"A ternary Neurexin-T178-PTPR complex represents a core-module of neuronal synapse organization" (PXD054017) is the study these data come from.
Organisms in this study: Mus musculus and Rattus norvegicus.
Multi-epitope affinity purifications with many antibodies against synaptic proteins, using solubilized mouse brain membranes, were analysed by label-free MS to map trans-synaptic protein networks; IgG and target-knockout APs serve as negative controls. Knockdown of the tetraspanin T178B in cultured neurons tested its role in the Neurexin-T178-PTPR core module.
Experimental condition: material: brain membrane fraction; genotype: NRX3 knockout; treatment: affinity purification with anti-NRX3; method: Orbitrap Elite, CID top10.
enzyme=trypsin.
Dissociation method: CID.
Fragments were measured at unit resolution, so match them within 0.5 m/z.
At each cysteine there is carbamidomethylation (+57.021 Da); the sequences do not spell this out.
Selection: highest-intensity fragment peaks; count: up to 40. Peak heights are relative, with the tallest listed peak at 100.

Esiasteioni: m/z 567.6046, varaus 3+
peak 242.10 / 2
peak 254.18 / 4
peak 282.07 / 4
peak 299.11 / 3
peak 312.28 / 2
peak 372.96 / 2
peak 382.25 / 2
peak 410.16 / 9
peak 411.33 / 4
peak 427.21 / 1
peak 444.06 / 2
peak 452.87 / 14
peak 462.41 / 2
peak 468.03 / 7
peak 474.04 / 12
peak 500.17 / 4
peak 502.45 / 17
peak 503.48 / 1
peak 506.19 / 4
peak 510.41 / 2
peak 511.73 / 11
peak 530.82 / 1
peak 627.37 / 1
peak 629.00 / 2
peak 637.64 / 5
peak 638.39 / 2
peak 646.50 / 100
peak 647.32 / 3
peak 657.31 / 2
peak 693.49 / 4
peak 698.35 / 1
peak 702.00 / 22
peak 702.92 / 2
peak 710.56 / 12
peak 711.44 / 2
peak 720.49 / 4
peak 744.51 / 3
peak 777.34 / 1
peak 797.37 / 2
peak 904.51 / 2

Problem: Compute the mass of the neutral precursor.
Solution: Computed: 1699.792 Da. Method: (m/z − 1.00728) × 3.

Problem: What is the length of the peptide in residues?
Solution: Residues: 14.

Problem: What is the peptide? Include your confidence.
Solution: (pyro)-QGLQCQVCSFVVHR [very strong, 99%]

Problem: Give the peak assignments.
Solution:
- a(3), 254.18
- b(3), 282.07
- y(2), 312.28
- y(6)^2, 372.96
- b(4), 410.16
- y(7)^2, 452.87
- y(11)^3, 474.04
- y(8)^2, 502.45
- y(12)^3, 511.73
- y(10)^2, 646.50
- y(11)^2, 710.56
- y(6), 744.51
- b(7), 797.37
- y(7), 904.51